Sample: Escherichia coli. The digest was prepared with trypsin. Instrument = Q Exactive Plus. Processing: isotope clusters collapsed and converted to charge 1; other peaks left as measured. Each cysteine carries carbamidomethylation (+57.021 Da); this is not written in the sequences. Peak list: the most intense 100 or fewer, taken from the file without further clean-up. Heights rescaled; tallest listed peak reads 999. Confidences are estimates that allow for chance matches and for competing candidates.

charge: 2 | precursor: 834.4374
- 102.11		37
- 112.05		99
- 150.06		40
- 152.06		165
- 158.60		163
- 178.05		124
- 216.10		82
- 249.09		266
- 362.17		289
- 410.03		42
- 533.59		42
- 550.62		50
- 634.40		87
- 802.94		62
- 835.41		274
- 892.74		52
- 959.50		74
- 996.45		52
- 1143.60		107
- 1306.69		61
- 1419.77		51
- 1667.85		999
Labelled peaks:
* 959.50 = y9
* 1306.69 = y12 +YAI
* 1419.77 = y13 +L
* 249.09 = b2 +TM[Oxidation]
* 362.17 = b3 +L
* 1667.85 = precursor
Top candidate: TM[Oxidation]LYAINGGVDEKLK
How sure: tentative
Alternatives: n/a
Precursor neutral mass: 1666.860 Da